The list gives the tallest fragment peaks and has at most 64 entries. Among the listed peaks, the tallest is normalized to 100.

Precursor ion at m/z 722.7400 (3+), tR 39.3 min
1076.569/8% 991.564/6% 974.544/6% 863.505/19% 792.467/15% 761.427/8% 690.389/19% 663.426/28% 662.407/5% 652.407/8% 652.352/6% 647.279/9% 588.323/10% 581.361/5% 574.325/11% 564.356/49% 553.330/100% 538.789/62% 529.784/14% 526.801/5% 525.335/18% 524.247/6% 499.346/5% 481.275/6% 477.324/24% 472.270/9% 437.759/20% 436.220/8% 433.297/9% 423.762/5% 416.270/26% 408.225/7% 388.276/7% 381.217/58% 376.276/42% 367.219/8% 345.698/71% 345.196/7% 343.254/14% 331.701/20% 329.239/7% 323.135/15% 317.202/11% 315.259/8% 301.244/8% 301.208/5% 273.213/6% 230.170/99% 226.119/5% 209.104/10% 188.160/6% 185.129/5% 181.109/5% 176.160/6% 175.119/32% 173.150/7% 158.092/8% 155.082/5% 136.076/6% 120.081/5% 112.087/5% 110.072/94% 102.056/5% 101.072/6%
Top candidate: [TMT6plex]-SVHHALSDVQAEVSTK[TMT6plex]
P(correct): 99%
Formula: C88[13C]8H158N24[15N]2O30
Calculated mass: 2165.1846 Da
Precursor error: +6.2 ppm
Matched intensity: 76%
Bonds covered: 15 of 15
Residues whose order the peaks leave open: none
Assignments: 553.330 = b3; 230.170 = cleaved tag; 110.072 = imm H; 345.698 = b4++; 538.789 = b8++; 381.217 = b5++; 564.356 = y3; 376.276 = y1; 663.426 = y4; 416.270 = b2; 477.324 = y2; 437.759 = b6++; 863.505 = y6; 690.389 = b4; 525.335 = a3; 792.467 = y5; 529.784 = b8-H2O++; 317.202 = b1; 588.323 = b9++; 209.104 = int HA; 472.270 = b7-H2O++; 1076.569 = b8; 761.427 = b5; 388.276 = a2; 991.564 = y7; 974.544 = y7-NH3; 481.275 = b7++; 652.352 = b10++; 101.072 = imm Q; 102.056 = imm E; 185.129 = int AL; 181.109 = int HA-CO

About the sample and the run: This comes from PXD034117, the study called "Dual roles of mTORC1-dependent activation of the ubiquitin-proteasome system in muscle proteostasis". Material from Mus musculus was analysed. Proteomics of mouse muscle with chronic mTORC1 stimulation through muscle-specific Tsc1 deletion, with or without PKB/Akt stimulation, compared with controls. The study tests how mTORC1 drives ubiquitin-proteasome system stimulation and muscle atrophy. Sample conditions: material: skeletal muscle. Enzyme: trypsin. Spectra were acquired on Q Exactive HF.